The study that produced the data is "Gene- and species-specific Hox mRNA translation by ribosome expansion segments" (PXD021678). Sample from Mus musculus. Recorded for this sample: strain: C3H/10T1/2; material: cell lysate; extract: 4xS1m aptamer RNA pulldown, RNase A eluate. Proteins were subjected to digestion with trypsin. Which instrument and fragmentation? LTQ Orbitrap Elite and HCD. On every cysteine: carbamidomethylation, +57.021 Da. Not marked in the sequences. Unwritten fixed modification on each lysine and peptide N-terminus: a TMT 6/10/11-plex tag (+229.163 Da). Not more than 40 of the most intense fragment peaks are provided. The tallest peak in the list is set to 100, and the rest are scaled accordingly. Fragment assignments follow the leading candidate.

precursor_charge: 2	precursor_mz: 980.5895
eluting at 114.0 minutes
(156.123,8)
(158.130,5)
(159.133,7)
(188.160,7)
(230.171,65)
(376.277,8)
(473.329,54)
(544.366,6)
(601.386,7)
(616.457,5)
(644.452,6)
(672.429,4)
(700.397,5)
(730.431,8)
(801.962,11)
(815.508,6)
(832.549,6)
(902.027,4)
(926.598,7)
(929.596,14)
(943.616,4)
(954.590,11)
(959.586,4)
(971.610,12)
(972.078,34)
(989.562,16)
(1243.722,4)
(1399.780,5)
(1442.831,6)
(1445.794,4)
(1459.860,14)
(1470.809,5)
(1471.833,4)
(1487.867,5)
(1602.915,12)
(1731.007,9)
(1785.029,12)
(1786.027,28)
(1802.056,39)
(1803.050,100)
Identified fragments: 376.277 is y1, 473.329 is y2, 544.366 is y3, 601.386 is y4, 672.429 is y5, 989.562 is y8, 644.452 is b2, 815.508 is b4, 971.610 is b5, 1487.867 is b11, 954.590 is b5-NH3, 1399.780 is b10-NH3, 700.397 is b10-NH3^2+, 1470.809 is b11-NH3, 616.457 is a2, 943.616 is a5, 1459.860 is a11, 972.078 is prec-NH3^2+, 230.171 is cleaved tag
Assignment: GKGNRPGYAGAPK
Reliability: 0.99
PTMs: only the fixed ones | Molecular formula: C79[13C]12H149N22[15N]3O22 | Theoretical neutral mass: 1959.1623 Da | Stretches of unproven order: G1-K2, G3-N4, P6-Y8